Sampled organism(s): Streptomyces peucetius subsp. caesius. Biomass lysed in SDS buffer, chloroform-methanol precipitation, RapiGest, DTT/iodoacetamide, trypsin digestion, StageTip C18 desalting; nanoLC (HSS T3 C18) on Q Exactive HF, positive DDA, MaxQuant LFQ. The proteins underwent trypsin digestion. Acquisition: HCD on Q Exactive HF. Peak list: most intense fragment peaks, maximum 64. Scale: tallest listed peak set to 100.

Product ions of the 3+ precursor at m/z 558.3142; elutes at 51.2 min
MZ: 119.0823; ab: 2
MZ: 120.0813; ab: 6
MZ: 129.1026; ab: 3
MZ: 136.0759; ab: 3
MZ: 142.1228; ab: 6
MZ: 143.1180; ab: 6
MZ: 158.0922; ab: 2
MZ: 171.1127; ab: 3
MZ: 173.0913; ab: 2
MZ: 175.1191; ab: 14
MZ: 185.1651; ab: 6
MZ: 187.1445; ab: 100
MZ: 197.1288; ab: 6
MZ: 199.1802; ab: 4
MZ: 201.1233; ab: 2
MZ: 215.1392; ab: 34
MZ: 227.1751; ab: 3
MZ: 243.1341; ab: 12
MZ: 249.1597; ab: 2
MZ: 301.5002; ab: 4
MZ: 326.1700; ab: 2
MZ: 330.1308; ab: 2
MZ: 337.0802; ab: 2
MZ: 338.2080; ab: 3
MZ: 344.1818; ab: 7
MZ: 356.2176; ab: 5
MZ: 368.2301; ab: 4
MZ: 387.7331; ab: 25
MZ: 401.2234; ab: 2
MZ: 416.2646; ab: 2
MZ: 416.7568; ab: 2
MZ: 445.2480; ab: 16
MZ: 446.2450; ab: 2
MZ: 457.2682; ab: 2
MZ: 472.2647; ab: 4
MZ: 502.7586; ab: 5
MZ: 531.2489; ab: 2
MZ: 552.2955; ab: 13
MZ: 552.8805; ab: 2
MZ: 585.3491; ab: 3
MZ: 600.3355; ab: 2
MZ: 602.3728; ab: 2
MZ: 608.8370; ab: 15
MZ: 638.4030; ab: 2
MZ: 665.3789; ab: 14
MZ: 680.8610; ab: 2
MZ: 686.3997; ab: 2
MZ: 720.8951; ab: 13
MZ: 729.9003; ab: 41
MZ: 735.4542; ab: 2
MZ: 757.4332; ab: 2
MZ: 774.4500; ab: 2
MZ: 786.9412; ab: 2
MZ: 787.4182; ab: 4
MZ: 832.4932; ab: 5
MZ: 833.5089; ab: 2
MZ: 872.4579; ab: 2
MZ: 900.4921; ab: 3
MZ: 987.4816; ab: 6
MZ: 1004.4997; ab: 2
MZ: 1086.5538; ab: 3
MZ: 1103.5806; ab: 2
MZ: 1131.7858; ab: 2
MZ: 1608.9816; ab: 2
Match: TIELLVDDATLASRR, firm
PTMs: none
Precursor error: +3.1 ppm
Share of listed intensity explained: 80%
Backbone bonds with an ion: 9 of 14
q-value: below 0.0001
Protein: Dihydroxy-acid dehydratase (ilvD, A0ABY6I9G1)
Position in protein: 561-575
Order not fixed by the main ion series: T1-I2, A9-T10, L11-R14
Labelled peaks:
  158.0922 y1-17
  173.0913 int AT
  175.1191 y1
  187.1445 a2
  197.1288 b2-18
  199.1802 int LL-28
  215.1392 b2
  227.1751 int LL
  243.1341 int IE
  326.1700 b3-18
  330.1308 int VDD
  338.2080 int IEL-18
  344.1818 b3
  356.2176 int IEL
  387.7331 y7^2
  401.2234 y3-17
  445.2480 y8^2
  457.2682 b4
  472.2647 y4-17
  502.7586 y9^2
  552.2955 y10^2
  585.3491 y5-17
  602.3728 y5
  608.8370 y11^2
  665.3789 y12^2
  686.3997 y6-17
  720.8951 y13-18^2
  729.9003 y13^2
  757.4332 y7-17
  872.4579 y8-17
  987.4816 y9-17
  1086.5538 y10-17
  1103.5806 y10